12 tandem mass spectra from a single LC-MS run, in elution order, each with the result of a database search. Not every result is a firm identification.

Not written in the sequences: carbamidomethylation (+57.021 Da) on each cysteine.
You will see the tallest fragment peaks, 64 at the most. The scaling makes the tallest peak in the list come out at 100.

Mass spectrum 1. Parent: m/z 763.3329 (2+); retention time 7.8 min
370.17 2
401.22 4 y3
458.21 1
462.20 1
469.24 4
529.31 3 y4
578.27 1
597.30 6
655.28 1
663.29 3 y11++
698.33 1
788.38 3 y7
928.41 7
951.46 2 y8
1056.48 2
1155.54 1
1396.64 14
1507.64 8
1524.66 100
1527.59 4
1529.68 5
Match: EAMDQYGSDKPER
Confidence: 0.90
Elemental formula: C62H96N18O25S; Theoretical neutral mass: 1524.6515 Da; Bonds covered: 5 of 12

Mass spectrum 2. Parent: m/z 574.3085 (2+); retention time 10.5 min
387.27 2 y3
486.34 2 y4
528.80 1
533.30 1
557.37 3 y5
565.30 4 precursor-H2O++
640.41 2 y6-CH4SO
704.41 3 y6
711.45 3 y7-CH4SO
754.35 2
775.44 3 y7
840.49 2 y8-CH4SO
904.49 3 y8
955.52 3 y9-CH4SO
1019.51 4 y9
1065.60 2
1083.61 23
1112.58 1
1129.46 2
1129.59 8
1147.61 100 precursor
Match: KDEAM[Oxidation]AVLVR
Confidence: 0.90
Elemental formula: C48H86N14O16S; Theoretical neutral mass: 1146.6067 Da; Bonds covered: 7 of 9

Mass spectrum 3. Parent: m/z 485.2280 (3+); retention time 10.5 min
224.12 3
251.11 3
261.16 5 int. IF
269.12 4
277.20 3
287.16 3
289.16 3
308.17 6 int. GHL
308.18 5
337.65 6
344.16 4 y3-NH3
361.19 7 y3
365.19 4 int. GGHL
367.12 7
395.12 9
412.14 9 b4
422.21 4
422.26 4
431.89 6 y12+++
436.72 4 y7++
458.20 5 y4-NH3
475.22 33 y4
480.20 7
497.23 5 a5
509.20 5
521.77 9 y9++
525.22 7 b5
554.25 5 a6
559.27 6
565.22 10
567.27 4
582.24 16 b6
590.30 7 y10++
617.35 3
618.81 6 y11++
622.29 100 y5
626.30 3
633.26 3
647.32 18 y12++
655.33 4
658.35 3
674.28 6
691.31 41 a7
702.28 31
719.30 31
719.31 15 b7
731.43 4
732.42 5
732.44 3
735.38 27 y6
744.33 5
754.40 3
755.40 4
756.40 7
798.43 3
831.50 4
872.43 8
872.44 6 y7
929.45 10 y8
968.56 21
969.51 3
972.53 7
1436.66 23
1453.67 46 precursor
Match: CGGHLGHIFNGER
Confidence: 0.99
Elemental formula: C61H92N22O18S; Theoretical neutral mass: 1452.6681 Da; Bonds covered: 10 of 12

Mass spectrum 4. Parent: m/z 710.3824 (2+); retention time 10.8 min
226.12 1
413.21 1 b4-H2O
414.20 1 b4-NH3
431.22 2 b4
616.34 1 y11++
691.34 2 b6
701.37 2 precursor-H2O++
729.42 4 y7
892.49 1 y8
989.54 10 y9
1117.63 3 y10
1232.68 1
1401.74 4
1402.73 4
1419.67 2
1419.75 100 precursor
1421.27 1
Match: STNKPYPSGTVLR
Confidence: 0.90
Elemental formula: C62H102N18O20; Theoretical neutral mass: 1418.7518 Da; Bonds covered: 5 of 12

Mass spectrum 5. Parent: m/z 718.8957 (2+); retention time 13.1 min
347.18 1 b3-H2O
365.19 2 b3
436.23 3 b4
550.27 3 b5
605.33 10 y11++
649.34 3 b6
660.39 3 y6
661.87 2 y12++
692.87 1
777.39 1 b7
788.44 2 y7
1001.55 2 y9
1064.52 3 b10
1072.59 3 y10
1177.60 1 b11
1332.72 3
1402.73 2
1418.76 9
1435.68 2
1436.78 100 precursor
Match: NLHANVQGTEILK
Confidence: 0.99
Elemental formula: C62H105N19O20; Theoretical neutral mass: 1435.7783 Da; Bonds covered: 9 of 12

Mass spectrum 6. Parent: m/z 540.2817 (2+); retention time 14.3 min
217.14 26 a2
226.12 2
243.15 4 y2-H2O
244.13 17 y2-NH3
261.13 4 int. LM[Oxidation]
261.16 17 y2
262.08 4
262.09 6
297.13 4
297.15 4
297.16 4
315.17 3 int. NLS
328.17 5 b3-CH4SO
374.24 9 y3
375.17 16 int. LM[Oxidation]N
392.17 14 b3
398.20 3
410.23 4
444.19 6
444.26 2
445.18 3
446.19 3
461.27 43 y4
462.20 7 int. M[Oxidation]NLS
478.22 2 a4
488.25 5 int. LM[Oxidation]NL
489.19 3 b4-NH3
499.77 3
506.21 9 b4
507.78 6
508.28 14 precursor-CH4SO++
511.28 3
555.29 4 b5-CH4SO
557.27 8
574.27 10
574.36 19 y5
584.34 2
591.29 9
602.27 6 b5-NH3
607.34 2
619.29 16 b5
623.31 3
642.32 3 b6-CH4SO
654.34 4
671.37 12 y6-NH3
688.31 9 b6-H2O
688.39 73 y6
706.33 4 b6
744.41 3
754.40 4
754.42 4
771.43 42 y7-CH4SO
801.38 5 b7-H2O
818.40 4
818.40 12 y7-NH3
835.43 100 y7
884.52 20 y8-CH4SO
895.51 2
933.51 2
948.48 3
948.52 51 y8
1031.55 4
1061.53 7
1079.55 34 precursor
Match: MLM[Oxidation]NLSINK
Confidence: 0.50
Close rivals: MLM[Oxidation]NISINK (prob. 0.50)

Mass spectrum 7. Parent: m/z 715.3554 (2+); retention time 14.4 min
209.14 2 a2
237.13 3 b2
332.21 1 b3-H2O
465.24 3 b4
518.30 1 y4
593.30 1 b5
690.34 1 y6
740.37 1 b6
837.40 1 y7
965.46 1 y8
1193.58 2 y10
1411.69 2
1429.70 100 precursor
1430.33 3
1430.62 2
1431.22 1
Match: HVLDQFGDETIR
Confidence: 0.90
Elemental formula: C62H96N18O21; Theoretical neutral mass: 1428.6997 Da; Bonds covered: 5 of 11

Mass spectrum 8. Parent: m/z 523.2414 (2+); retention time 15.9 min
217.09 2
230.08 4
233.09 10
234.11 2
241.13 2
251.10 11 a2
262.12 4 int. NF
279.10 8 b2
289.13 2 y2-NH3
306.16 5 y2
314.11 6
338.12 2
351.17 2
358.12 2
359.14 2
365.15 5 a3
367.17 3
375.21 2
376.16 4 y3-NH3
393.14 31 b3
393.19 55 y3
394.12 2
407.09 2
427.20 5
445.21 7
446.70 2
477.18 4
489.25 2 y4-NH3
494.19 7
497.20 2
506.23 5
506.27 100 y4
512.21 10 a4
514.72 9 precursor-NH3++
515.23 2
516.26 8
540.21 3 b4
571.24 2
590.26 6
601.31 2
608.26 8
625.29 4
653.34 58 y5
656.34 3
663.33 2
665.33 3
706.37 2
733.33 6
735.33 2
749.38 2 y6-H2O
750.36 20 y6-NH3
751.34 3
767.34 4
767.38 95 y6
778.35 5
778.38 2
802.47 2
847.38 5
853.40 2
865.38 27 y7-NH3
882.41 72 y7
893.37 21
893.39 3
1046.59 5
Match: YDNFISMR
Confidence: 0.99
Elemental formula: C46H68N12O14S; Theoretical neutral mass: 1044.4699 Da; Bonds covered: 6 of 7

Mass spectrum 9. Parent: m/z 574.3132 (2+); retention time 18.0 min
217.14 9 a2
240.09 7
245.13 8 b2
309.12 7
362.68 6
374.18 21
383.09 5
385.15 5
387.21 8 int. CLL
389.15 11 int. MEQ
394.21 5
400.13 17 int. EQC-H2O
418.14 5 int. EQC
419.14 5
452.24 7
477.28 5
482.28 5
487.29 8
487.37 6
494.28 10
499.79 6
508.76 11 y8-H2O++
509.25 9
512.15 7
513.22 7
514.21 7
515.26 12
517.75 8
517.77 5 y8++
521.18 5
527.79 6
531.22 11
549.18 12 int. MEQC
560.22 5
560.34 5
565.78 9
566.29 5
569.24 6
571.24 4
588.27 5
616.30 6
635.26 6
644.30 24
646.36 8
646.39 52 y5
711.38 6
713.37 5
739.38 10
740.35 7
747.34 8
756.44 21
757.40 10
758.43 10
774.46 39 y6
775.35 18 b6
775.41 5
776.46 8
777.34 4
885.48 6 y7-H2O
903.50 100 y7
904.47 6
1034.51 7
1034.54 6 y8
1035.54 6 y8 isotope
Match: LMEQCLLLK
Confidence: 0.99
Elemental formula: C50H90N12O14S2; Theoretical neutral mass: 1146.6141 Da; Bonds covered: 5 of 8

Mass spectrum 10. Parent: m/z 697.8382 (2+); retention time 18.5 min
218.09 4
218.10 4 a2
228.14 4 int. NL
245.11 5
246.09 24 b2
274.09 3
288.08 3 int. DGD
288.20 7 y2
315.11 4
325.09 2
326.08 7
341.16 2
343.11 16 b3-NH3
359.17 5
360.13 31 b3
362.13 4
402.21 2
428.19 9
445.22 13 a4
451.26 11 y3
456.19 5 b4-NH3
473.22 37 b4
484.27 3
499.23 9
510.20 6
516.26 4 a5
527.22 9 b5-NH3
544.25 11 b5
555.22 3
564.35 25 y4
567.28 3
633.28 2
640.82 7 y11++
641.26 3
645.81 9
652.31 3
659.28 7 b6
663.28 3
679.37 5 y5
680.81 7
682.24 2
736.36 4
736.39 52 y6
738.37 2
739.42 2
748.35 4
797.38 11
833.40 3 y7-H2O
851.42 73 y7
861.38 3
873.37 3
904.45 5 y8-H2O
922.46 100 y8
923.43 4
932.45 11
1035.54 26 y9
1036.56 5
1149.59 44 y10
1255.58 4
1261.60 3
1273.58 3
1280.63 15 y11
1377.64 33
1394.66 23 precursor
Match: NMNLADGDLYLR
Confidence: 0.99
Elemental formula: C59H95N17O20S; Theoretical neutral mass: 1393.6660 Da; Bonds covered: 10 of 11

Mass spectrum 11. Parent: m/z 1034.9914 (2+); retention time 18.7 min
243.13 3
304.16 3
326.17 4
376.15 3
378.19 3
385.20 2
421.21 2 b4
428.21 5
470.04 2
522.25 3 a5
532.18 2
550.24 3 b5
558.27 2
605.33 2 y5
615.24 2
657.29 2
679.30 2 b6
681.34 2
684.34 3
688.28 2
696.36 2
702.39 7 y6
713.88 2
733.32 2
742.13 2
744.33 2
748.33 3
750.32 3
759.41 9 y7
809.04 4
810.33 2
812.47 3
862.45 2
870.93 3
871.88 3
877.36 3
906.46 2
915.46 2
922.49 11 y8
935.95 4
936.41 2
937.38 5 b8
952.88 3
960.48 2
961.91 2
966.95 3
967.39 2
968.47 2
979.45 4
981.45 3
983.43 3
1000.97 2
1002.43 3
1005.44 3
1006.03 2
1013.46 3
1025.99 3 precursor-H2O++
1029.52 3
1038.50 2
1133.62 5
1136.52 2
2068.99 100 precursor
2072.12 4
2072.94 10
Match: IYSGEEEEPLYGPGYLPR
Confidence: 0.90
Elemental formula: C95H137N21O31; Theoretical neutral mass: 2067.9789 Da; Bonds covered: 8 of 17

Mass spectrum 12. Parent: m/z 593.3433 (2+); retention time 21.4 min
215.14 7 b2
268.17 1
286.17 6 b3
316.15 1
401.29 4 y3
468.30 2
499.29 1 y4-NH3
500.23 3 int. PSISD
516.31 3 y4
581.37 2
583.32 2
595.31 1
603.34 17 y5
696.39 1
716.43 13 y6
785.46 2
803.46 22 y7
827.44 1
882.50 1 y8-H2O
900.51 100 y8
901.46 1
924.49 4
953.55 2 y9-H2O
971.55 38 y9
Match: TLAPSISDILR
Confidence: 0.99
Elemental formula: C52H92N14O17; Theoretical neutral mass: 1184.6765 Da; Bonds covered: 7 of 10

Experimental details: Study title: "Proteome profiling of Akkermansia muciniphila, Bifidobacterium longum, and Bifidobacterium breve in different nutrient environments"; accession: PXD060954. The sample material stems from Akkermansia muciniphila ATCC BAA-835. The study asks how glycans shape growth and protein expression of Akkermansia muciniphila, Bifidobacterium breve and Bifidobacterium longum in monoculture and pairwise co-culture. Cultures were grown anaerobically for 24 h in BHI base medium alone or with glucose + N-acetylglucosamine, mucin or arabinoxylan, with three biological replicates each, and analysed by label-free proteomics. Sample details: strain: ATCC BAA-835; treatment: monoculture; medium: BHI base medium; material: cell pellet; time: 24 h. The digesting enzyme was trypsin. Acquired on timsTOF Pro.